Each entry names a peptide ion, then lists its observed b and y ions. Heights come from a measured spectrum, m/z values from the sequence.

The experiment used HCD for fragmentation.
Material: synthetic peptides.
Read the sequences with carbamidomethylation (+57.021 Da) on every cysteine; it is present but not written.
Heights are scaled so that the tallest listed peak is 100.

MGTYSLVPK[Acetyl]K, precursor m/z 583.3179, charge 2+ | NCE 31
147.11 : 4.0 "y1"
189.07 : 9.0 "b2"
290.12 : 13.0 "b3"
317.22 : 6.0 "y2"
414.27 : 100.0 "y3"
513.34 : 18.0 "y4"
626.42 : 8.0 "y5"
713.46 : 25.0 "y6"
876.52 : 10.0 "y7"
977.57 : 3.0 "y8"
1034.59 : 8.0 "y9"

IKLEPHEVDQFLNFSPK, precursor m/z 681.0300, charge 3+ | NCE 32
147.11 : 11.0 "y1"
242.19 : 27.0 "b2"
244.17 : 73.0 "y2"
331.20 : 29.0 "y3"
355.27 : 9.0 "b3"
359.72 : 9.0 "b6 2+"
424.24 : 16.0 "b7 2+"
473.77 : 3.0 "b8 2+"
478.27 : 13.0 "y4"
484.31 : 7.0 "b4"
531.28 : 6.0 "b9 2+"
592.31 : 30.0 "y5"
595.31 : 10.0 "b10 2+"
668.85 : 9.0 "b11 2+"
705.39 : 34.0 "y6"
718.42 : 5.0 "b6"
725.39 : 3.0 "b12 2+"
730.86 : 29.0 "y12 2+"
779.39 : 100.0 "y13 2+"
782.41 : 4.0 "b13 2+"
843.91 : 4.0 "y14 2+"
847.47 : 4.0 "b7"
852.46 : 22.0 "y7"
900.45 : 26.0 "y15 2+"
946.54 : 2.0 "b8"
964.50 : 26.0 "y16 2+"
980.52 : 18.0 "y8"
1061.56 : 4.0 "b9"
1095.55 : 35.0 "y9"
1189.62 : 4.0 "b10"
1194.62 : 23.0 "y10"
1323.66 : 22.0 "y11"
1336.69 : 3.0 "b11"
1460.72 : 4.0 "y12"
1557.77 : 6.0 "y13"

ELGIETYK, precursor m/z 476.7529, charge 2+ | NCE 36
147.11 : 65.0 "y1"
243.13 : 13.0 "b2"
300.16 : 20.0 "b3"
310.18 : 95.0 "y2"
327.18 : 1.0 "y5 2+"
411.22 : 69.0 "y3"
412.23 : 13.0 "y7 2+"
540.27 : 100.0 "y4"
653.35 : 13.0 "y5"
710.37 : 93.0 "y6"
823.46 : 4.0 "y7"

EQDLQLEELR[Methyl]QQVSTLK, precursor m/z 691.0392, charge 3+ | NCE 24
147.11 : 1.0 "y1"
258.11 : 6.0 "b2"
373.14 : 2.0 "b3"
448.28 : 2.0 "y4"
486.22 : 1.0 "b4"
487.29 : 5.0 "y8 2+"
543.84 : 8.0 "y9 2+"
547.34 : 1.0 "y5"
608.36 : 14.0 "y10 2+"
672.88 : 44.0 "y11 2+"
729.42 : 100.0 "y12 2+"
793.45 : 90.0 "y13 2+"
803.46 : 2.0 "y7"
849.99 : 18.0 "y14 2+"
907.50 : 53.0 "y15 2+"

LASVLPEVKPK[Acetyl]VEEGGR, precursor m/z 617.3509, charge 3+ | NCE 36
175.12 : 3.0 "y1"
185.13 : 14.0 "b2"
272.16 : 10.0 "b3"
289.16 : 6.0 "y3"
371.23 : 5.0 "b4"
418.20 : 5.0 "y4"
457.24 : 15.0 "y8 2+"
521.29 : 14.0 "y9 2+"
547.25 : 4.0 "y5"
570.82 : 6.0 "y10 2+"
635.34 : 4.0 "y11 2+"
646.32 : 6.0 "y6"
683.87 : 44.0 "y12 2+"
740.41 : 7.0 "y13 2+"
816.42 : 5.0 "y7"
833.46 : 4.0 "y15 2+"
868.98 : 1.0 "y16 2+"
913.47 : 100.0 "y8"
1041.57 : 20.0 "y9"
1140.64 : 10.0 "y10"
1269.68 : 4.0 "y11"
1366.73 : 13.0 "y12"

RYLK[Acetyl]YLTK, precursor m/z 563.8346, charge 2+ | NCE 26
147.11 : 62.0 "y1"
248.16 : 100.0 "y2"
302.18 : 23.0 "b4 2+"
361.24 : 21.0 "y3"
383.72 : 19.0 "b5 2+"
433.26 : 8.0 "b3"
440.26 : 9.0 "b6 2+"
490.78 : 66.0 "b7 2+"
524.31 : 15.0 "y4"
603.36 : 53.0 "b4"
694.41 : 5.0 "y5"
766.42 : 76.0 "b5"
807.50 : 3.0 "y6"
879.51 : 100.0 "b6"
970.56 : 7.0 "y7"
980.56 : 66.0 "b7"

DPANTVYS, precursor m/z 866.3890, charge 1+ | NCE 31
213.09 : 28.6 "b2"
269.11 : 15.7 "y2"
284.12 : 62.8 "b3"
398.17 : 55.7 "b4"
499.21 : 100.0 "b5"
598.28 : 51.4 "b6"
761.35 : 5.7 "b7"

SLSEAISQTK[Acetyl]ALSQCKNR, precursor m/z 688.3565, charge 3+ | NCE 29
175.12 : 5.0 "y1"
201.12 : 31.0 "b2"
288.16 : 6.0 "b3"
289.16 : 4.0 "y2"
417.20 : 3.0 "b4"
417.26 : 1.0 "y3"
488.24 : 5.0 "b5"
573.81 : 3.0 "y9 2+"
601.32 : 1.0 "b6"
624.33 : 10.0 "y10 2+"
705.35 : 5.0 "y5"
731.88 : 67.0 "y12 2+"
788.42 : 43.0 "y13 2+"
792.38 : 17.0 "y6"
823.94 : 49.0 "y14 2+"
888.46 : 20.0 "y15 2+"
905.46 : 11.0 "y7"
931.97 : 100.0 "y16 2+"
976.50 : 15.0 "y8"
1146.60 : 6.0 "y9"
1247.65 : 7.0 "y10"
1375.71 : 2.0 "y11"
1462.74 : 5.0 "y12"

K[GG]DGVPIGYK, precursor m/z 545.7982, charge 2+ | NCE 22
147.11 : 13.0 "y1"
310.18 : 7.0 "y2"
358.17 : 40.0 "b2"
367.20 : 25.0 "y3"
415.19 : 4.0 "b3"
480.28 : 7.0 "y4"
514.26 : 68.0 "b4"
577.33 : 100.0 "y5"
611.31 : 2.0 "b5"
676.40 : 4.0 "y6"
724.40 : 12.0 "b6"
733.42 : 44.0 "y7"
781.42 : 5.0 "b7"
848.45 : 14.0 "y8"
944.48 : 9.0 "b8"

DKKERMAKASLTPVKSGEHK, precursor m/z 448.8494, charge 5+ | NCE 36
147.11 : 27.0 "y1"
235.62 : 2.0 "y4 2+"
244.13 : 10.0 "b2"
279.14 : 24.0 "y5 2+"
284.17 : 34.0 "y2"
294.50 : 19.0 "y8 3+"
328.18 : 4.0 "y9 3+"
329.19 : 6.0 "b5 2+"
329.85 : 4.0 "b8 3+"
343.19 : 11.0 "y6 2+"
353.53 : 7.0 "b9 3+"
365.88 : 1.0 "y10 3+"
372.22 : 3.0 "b3"
382.54 : 5.0 "b10 3+"
392.72 : 9.0 "y7 2+"
413.21 : 3.0 "y3"
420.24 : 5.0 "b11 3+"
441.25 : 100.0 "y8 2+"
453.92 : 11.0 "b12 3+"
461.26 : 2.0 "y13 3+"
470.24 : 15.0 "y4"
486.27 : 17.0 "b13 3+"
491.77 : 26.0 "y9 2+"
501.27 : 3.0 "b4"
519.29 : 2.0 "b14 3+"
529.79 : 10.0 "b9 2+"
548.31 : 3.0 "y10 2+"
557.27 : 47.0 "y5"
573.31 : 9.0 "b10 2+"
591.83 : 3.0 "y11 2+"
623.67 : 2.0 "y17 3+"
627.35 : 2.0 "y12 2+"
629.85 : 6.0 "b11 2+"
657.37 : 2.0 "b5"
666.37 : 3.0 "y18 3+"
680.37 : 13.0 "b12 2+"
685.36 : 23.0 "y6"
728.90 : 1.0 "b13 2+"
778.43 : 2.0 "b14 2+"
784.43 : 7.0 "y7"
859.45 : 3.0 "b7"
881.48 : 4.0 "y8"

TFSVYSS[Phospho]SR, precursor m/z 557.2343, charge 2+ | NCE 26
175.12 : 4.0 "y1"
249.12 : 50.0 "b2"
336.16 : 17.0 "b3"
340.13 : 2.0 "y5 2+"
429.15 : 2.0 "y3"
433.18 : 1.0 "y7 2+"
435.22 : 4.0 "b4"
506.71 : 3.0 "y8 2+"
516.18 : 16.0 "y4"
598.29 : 1.0 "b5"
679.24 : 50.0 "y5"
778.31 : 16.0 "y6"
865.35 : 100.0 "y7"

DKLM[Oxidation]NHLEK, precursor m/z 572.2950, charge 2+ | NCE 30
147.11 : 56.0 "y1"
244.13 : 40.0 "b2"
276.16 : 48.0 "y2"
357.21 : 29.0 "b3"
378.18 : 10.0 "b6 2+"
389.24 : 20.0 "y3"
434.72 : 6.0 "b7 2+"
450.73 : 5.0 "y7 2+"
499.24 : 33.0 "b8 2+"
504.25 : 5.0 "b4"
514.78 : 61.0 "y8 2+"
526.30 : 19.0 "y4"
640.34 : 32.0 "y5"
755.35 : 31.0 "b6"
787.38 : 68.0 "y6"
868.43 : 31.0 "b7"
900.46 : 100.0 "y7"
997.48 : 35.0 "b8"

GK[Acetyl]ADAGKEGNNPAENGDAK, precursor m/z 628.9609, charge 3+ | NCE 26
147.11 : 2.0 "y1"
218.15 : 18.0 "y2"
228.13 : 73.0 "b2"
299.17 : 26.0 "b3"
390.20 : 5.0 "y4"
401.19 : 19.0 "y8 2+"
414.20 : 4.0 "b4"
485.24 : 6.0 "b5"
485.73 : 4.0 "b10 2+"
504.24 : 3.0 "y5"
542.75 : 16.0 "b11 2+"
633.28 : 5.0 "y6"
700.82 : 14.0 "y14 2+"
704.32 : 5.0 "y7"
736.34 : 21.0 "y15 2+"
793.86 : 46.0 "y16 2+"
801.37 : 42.0 "y8"
829.37 : 100.0 "y17 2+"
915.42 : 4.0 "y9"
970.46 : 10.0 "b10"
1084.50 : 12.0 "b11"
1086.48 : 4.0 "y11"